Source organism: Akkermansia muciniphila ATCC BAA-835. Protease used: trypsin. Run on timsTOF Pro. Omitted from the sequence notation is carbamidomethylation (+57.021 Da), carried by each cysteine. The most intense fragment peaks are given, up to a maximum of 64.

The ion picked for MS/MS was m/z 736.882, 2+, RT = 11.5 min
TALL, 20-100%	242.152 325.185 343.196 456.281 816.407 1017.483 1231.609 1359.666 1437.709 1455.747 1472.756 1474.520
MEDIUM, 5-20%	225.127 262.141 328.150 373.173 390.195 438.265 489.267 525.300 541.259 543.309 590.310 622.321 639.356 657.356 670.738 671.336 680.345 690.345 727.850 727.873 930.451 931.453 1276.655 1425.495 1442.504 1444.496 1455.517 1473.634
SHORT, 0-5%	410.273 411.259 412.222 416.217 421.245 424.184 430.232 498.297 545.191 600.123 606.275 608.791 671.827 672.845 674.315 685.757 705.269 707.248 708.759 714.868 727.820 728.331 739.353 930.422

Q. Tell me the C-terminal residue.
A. Lysine, i.e. K.

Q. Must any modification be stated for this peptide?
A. Nope.

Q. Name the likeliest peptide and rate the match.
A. IQTLSNPETVQDK
How sure: near certain

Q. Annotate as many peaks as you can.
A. 1472.76 = prec | 816.41 = y7 | 1017.48 = y9 | 343.20 = b3 | 1231.61 = y11 | 242.15 = b2 | 1359.67 = y12 | 456.28 = b4 | 325.19 = b3-18 | 727.87 = prec-18^2+ | 489.27 = y4 | 657.36 = b6 | 590.31 = y5 | 671.34 = y12-18^2+ | 543.31 = b5 | 373.17 = y3-17 | 525.30 = b5-18 | 680.35 = y12^2+ | 390.20 = y3 | 225.13 = b2-17 | 930.45 = y8 | 328.15 = internal-PET | 438.27 = b4-18 | 262.14 = y2 | 639.36 = b6-18 | 671.83 = y12-17^2+ | 430.23 = internal-QTLS

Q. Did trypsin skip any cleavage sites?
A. Count: 0.

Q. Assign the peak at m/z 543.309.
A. That's b5 at m/z 543.309, in other words the first 5 residues (IQTLS), charge 1+.

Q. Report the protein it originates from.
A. Exodeoxyribonuclease 7 small subunit (xseB, B2UMV0), residues 60 to 72.